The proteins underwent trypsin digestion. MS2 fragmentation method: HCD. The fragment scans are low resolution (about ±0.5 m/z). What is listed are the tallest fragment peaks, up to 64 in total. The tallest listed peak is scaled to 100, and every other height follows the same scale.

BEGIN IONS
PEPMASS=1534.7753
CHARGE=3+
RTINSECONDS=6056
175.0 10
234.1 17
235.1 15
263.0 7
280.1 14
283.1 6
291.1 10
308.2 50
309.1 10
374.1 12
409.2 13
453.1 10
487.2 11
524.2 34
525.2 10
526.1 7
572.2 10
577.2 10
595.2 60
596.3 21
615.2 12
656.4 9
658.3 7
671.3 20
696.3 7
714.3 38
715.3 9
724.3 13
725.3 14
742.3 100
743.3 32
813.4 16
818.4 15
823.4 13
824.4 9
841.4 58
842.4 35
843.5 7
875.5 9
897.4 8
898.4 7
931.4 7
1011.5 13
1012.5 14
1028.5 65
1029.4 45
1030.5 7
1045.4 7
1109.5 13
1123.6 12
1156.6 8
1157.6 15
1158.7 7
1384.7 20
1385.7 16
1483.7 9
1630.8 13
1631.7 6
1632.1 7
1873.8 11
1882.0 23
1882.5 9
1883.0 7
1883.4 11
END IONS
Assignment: [+57.0215]-LHTDAFVPGQPFELQFLVLENEYQVFVNNKPIC[+57.0215]QFAHR, speculative, 35%
Matched peaks:
742.3	b6
1028.5	y8
595.2	b5
841.4	b7
308.2	b2
1029.4	y8 M+1
714.3	a6
842.4	b7 M+1
524.2	b4
743.3	b6 M+1
596.3	b5 M+1
1384.7	y11
1385.7	y11 M+1
813.4	a7
818.4	y6
280.1	a2
725.3	b6-NH3
409.2	b3
724.3	b6-H2O
1630.8	y13
823.4	b7-H2O
1123.6	b10
291.1	b2-NH3
175.0	y1
577.2	b5-H2O
525.2	b4 M+1
1483.7	y12
1156.6	y9
658.3	y5
263.0	b4(2+)
931.4	y7
1631.7	y13 M+1